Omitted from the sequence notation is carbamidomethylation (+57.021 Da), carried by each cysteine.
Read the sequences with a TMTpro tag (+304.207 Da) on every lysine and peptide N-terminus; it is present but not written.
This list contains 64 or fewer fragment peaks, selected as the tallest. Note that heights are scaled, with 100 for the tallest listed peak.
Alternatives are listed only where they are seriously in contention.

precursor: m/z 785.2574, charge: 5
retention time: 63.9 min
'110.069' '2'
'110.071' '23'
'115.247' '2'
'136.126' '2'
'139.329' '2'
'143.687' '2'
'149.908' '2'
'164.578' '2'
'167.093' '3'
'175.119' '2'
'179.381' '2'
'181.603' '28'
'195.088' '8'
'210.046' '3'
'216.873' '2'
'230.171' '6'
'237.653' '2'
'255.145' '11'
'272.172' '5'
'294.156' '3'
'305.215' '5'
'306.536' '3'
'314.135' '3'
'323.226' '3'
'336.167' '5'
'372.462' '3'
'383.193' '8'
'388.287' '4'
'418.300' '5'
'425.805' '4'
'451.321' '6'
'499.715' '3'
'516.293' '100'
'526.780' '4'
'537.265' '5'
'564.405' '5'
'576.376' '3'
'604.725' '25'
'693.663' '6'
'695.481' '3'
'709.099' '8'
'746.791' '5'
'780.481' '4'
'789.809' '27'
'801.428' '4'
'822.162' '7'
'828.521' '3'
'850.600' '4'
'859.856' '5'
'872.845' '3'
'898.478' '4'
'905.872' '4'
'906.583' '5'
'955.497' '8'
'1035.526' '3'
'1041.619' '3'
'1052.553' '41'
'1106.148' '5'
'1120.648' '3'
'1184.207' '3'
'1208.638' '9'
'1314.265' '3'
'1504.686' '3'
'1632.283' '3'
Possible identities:
1) LKPGFEVKPSELEPLHGVPGPGLDPFPR (prob. 99%)
Modifications: only the fixed ones
Elemental formula: C165[13C]21H292N38[15N]6O47
Intensity explained: 73%
From protein: Atrophin-1 (Atn1, O35126)
Species: Mus musculus
Observed mass: 3921.251 Da
Matched peaks:
  516.29 y4
  1052.55 y10
  789.81 b13^3
  604.73 b8^3
  110.07 imm H
  255.15 y2-NH3
  1208.64 y12
  383.19 int PGLD
  955.50 y9
  195.09 int HG
  709.10 b11^3
  822.16 b14^3
  305.22 whole tag
  418.30 b1
  272.17 y2
  906.58 b8^2
  537.27 int PGPGLD
  859.86 b15^3
  746.79 b12^3
  425.81 b2^2
  801.43 y7
  850.60 b2
  526.78 y10^2
  898.48 y8
  294.16 int HGV
  1184.21 b13^2
  576.38 b5^2
  167.09 int HG-CO
  1035.53 y10-NH3
  314.14 int PSE
  175.12 y1

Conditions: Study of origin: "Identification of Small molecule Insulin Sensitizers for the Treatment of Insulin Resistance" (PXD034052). The biological material was derived from Mus musculus. Experimental condition: multiplex: pooled TMTpro-16plex channels of mixed experimental conditions. Digestion protease: trypsin. Spectra were recorded on Orbitrap Eclipse using HCD fragmentation.